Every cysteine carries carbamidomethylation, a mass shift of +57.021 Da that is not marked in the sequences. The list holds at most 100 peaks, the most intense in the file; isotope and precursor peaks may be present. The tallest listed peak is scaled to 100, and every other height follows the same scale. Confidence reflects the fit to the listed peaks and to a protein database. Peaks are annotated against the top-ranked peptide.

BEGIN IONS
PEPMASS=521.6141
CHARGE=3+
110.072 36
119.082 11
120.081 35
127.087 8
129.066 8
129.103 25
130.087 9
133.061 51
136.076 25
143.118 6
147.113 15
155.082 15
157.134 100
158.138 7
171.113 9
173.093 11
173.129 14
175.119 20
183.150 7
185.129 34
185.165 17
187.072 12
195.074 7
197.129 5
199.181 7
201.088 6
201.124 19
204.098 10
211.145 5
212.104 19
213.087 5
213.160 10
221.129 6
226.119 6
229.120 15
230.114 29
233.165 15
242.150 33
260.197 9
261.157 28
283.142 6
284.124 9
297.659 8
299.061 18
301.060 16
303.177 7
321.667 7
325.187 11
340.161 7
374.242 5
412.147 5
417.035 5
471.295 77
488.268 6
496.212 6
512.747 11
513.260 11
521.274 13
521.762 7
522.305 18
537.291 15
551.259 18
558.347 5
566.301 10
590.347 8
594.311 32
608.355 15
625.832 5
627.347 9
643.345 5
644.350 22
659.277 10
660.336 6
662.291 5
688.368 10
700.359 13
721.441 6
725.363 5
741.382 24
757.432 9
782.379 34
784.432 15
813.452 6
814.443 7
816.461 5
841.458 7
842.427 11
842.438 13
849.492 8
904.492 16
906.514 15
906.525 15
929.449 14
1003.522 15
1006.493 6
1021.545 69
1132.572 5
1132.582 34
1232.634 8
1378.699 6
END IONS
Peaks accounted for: 110.072 imm(H), 129.103 y1-H2O, 130.087 y1-NH3, 147.113 y1, 157.134 a2, 158.138 a2 13C, 185.129 b2, 212.104 int. GAT-H2O, 230.114 int. GAT, 242.150 b3, 261.157 y2, 325.187 int. PLN, 374.242 y3, 471.295 y4, 608.355 y5, 625.832 y12++, 700.359 b15-NH3++, 721.441 y6, 849.492 y8, 906.514 y9, 1021.545 y10, 1132.572 y11-NH3, 1232.634 y12-H2O, 1378.699 y14
Putative peptide: ALGATQN[+0.9840]GGALHPLNK (prob. 99%)
Chemical formula: C67H111N21O22
Theoretical neutral mass: 1561.8213 Da
Intensity explained: 38%
From protein: Phenylalanine--tRNA ligase alpha subunit (SMACR_09396, A0A8S8ZH54)
Position in protein: 220-235
Protein's organism: Sordaria macrospora

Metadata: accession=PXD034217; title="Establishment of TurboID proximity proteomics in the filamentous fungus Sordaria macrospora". Derived from Sordaria macrospora. Recorded for this sample: material: mycelium; medium: Sordaria Westergaard's medium with 50 nM biotin and 40 mg/L arginine; time: 4 days growth; treatment: biotin boost 10 µM, 30 min; extract: biotin affinity purification (Strep-Tactin). The protein sample was treated with trypsin for digestion. Instrument: Q Exactive HF. Fragment peaks have been charge-reduced to 1+ wherever their charge could be determined.